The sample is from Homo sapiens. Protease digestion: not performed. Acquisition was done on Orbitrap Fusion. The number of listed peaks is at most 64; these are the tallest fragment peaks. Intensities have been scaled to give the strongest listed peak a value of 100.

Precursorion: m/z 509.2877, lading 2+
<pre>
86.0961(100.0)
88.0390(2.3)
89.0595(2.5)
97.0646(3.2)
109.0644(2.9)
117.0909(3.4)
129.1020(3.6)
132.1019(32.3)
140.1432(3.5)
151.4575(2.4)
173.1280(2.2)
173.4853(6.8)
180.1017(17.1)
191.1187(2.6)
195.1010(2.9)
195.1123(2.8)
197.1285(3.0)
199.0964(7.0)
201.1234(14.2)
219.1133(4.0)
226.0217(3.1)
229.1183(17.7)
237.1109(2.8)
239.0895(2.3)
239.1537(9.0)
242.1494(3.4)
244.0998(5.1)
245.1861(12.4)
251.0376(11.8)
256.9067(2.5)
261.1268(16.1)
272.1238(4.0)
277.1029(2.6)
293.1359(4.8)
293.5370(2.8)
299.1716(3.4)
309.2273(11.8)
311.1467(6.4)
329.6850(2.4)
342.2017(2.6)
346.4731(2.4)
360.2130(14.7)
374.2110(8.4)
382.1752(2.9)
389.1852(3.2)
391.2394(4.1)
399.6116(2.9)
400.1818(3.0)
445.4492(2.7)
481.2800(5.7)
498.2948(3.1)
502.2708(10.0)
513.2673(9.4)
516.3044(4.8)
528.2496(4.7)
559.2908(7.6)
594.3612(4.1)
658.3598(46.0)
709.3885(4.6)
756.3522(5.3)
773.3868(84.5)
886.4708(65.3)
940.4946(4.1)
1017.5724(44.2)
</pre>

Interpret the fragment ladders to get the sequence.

With a charge of 2+, the precursor at m/z 509.2877 amounts to 1016.561 Da as a neutral molecule.

y series, read from the C-terminus, beginning at water plus a proton (19.018):
y1 132.1019: +113.0841 = L/I
y2 245.1861: +113.0842 = L/I
y3 360.2130: +115.0269 = D
y? 516.3044: +156.0914 = tentatively R, or G + V, order unknown
Delta (MH+ - last y): 501.26 = unidentified residues

From a start of one proton (1.007), the b ions read from the N-terminal end:
b2 261.1268: +260.1195 = tentatively L/I + M(+15.99), or P + Y, order unknown
b3 374.2110: +113.0842 = L/I
b4 502.2708: +128.0598 = Q
b5 559.2908: +57.0200 = G
b6 658.3598: +99.0690 = V
b7 773.3868: +115.0270 = D
b8 886.4708: +113.0840 = L/I
Delta (MH+ - H2O - last b): 113.09 = L/I

What the steps support is {260.1195}LQGVDLL; they leave the rest open. Each L may be isoleucine.

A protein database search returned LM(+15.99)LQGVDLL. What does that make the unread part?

260.1195: LM(+15.99), 260.119 by calculation
Its calculated mass is 1016.558 Da, and the precursor gives 1016.561.

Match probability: 99%
Fragment annotation: 86.10 is L/I immonium, 773.39 is b7, 886.47 is b8, 658.36 is b6, 132.10 is y1, 229.12 is internal DL, 261.13 is b2, 360.21 is y3, 201.12 is internal DL-CO, 245.19 is y2, 502.27 is b4, 374.21 is b3, 559.29 is b5, 516.30 is y5, 709.39 is b7-CH4SO, 594.36 is b6-CH4SO, 272.12 is internal GVD, 299.17 is internal LQG, 242.15 is internal LQ, 389.19 is internal M(+15.99)LQ, 498.29 is y5-H2O, 400.18 is internal QGVD, 197.13 is b2-CH4SO, 342.20 is y3-H2O, 88.04 is D immonium